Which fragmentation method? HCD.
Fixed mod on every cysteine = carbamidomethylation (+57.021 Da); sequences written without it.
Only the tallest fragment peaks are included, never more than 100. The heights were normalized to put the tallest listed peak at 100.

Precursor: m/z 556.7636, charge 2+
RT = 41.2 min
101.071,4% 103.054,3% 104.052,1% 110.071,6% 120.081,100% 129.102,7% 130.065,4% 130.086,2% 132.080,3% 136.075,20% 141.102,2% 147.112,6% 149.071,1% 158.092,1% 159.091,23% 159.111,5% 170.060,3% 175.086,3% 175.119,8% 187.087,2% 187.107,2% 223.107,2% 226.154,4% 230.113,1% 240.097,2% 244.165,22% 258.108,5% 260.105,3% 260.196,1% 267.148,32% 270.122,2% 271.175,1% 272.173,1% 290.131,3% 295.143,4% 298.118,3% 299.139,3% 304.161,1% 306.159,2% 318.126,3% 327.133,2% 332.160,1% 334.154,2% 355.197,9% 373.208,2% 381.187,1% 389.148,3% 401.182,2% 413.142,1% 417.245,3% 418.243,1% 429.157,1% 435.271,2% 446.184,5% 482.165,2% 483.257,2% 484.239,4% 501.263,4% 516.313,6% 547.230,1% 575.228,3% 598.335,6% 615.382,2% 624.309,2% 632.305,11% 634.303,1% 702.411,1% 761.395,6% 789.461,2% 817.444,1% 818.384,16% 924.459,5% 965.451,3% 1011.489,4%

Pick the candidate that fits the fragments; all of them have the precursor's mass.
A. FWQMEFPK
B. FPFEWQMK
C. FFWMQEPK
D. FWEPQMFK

C; FFWMQEPK. b and y ions with a match: 4 for A, 2 for B, 8 for C and 3 for D.

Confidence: almost certain, 99%
Explained peaks: imm(Q) = 101.071 | imm(M) = 104.052 | imm(F) = 120.081 | y1-H2O = 129.102 | y1-NH3 = 130.086 | y1 = 147.112 | imm(W) = 159.091 | y2-H2O = 226.154 | int(QE-CO) = 230.113 | int(QE-H2O) = 240.097 | y2 = 244.165 | int(QE) = 258.108 | int(MQ) = 260.105 | a2 = 267.148 | int(WM-CO) = 290.131 | b2 = 295.143 | int(FW-CO) = 306.159 | int(WM) = 318.126 | int(FW) = 334.154 | y3-H2O = 355.197 | y3 = 373.208 | int(MQE) = 389.148 | y6-NH3 2+ = 401.182 | int(WMQ) = 446.184 | y4-H2O = 483.257 | y4-NH3 = 484.239 | y4 = 501.263 | int(WMQE) = 575.228 | y5 = 632.305 | y6 = 818.384 | y7 = 965.451